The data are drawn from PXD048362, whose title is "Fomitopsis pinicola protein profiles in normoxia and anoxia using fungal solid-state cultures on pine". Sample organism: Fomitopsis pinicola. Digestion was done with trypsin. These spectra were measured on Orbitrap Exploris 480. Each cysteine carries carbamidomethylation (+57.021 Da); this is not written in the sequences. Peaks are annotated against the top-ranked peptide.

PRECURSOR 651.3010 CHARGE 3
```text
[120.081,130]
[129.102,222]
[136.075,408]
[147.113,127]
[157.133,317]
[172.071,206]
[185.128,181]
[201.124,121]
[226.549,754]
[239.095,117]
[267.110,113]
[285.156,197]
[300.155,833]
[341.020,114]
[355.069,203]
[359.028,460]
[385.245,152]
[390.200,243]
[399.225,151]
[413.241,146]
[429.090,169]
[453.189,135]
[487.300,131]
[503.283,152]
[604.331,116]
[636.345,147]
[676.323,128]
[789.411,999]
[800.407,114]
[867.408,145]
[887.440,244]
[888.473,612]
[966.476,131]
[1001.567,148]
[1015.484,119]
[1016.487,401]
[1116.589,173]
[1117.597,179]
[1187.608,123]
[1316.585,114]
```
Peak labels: 136.075 is immonium Y | 129.102 is y1-H2O+ | 867.408 is b7+ | 453.189 is b3+ | 966.476 is b8+ | 676.323 is y6+ | 147.113 is y1+ | 267.110 is b2+
Assignment: EHWVVTDVYM(ox)DSVNNK
Chance of being right: 90%
Mods: oxidation on M10 | Formula: C85H126N22O29S | Precursor error: +1.5 ppm | Intensity explained: 15% | Bond coverage: 6 of 15 | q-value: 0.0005 | From protein: Isocitrate dehydrogenase [NADP] (FOMPIDRAFT_1022528, S8EIW0) | Neutral mass: 1950.881 Da | Order not fixed by the main ion series: E1-H2, V4-D7, Y9-M10, D11-N15
Probably co-isolated: LADLVGQTIGADK (2+, m/z 650.86): 185.128 is b2+ | 300.155 is b3+ | 390.200 is y4+ | 413.241 is b4+ | 503.283 is y5+ | 604.331 is y6+ | 789.411 is y8+ | 1001.567 is y10+ | 1116.589 is y11+